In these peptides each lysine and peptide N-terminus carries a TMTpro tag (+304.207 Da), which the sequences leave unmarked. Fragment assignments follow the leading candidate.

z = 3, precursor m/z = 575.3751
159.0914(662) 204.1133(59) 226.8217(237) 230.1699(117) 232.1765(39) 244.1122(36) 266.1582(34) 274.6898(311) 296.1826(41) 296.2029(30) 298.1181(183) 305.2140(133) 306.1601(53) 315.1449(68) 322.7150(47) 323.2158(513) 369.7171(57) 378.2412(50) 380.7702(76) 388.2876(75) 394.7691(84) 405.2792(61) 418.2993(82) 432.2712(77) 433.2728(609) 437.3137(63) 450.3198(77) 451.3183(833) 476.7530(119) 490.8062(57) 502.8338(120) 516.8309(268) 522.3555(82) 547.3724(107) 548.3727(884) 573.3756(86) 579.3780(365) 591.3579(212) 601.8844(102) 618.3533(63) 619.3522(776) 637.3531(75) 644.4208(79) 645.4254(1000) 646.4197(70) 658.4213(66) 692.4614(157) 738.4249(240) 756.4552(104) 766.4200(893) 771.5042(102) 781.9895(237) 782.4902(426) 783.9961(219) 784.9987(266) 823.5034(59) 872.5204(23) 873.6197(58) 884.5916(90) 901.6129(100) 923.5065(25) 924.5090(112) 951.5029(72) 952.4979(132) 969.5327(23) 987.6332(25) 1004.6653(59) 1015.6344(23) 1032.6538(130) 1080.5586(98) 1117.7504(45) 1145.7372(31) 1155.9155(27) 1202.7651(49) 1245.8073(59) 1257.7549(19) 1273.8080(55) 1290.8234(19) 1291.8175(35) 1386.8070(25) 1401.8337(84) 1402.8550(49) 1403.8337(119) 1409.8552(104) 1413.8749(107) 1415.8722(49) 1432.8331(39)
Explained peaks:
- y1, 451.3183
- y2, 522.3555
- y3, 579.3780
- y4, 692.4614
- y5, 823.5034
- b4++, 394.7691
- b5, 901.6129
- b6, 1032.6538
- b6++, 516.8309
- b7, 1145.7372
- b7++, 573.3756
- b8, 1202.7651
- b8++, 601.8844
- b9, 1273.8080
- b3-NH3, 658.4213
- b4-NH3, 771.5042
- b5-NH3, 884.5916
- b6-NH3, 1015.6344
- a5, 873.6197
- a6, 1004.6653
- a7, 1117.7504
- a9, 1245.8073
- tag ion, 305.2140
Best candidate: RTLLLMLGAK
P(correct): 0.99
Other candidates: nothing close
Modified residues: only the fixed ones; Molecular formula: C66[13C]14H144N16[15N]4O18S; Matched intensity: 22%; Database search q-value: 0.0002; Source protein: cysteine synthase (Bd1710, Q6MMC6); Residues: 103-112; Protein's organism: Bdellovibrio bacteriovorus; Precursor neutral mass: 1723.103 Da; Residues the ladder does not order: R1-L4

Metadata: Organism(s): Bdellovibrio bacteriovorus HD100. Sample details: strain: HD100 and K-12 MG1655; material: cell pellet; genotype: wild type; medium: Ca/HEPES buffer. Proteins were cut into peptides with trypsin. MS used: Orbitrap Fusion Lumos.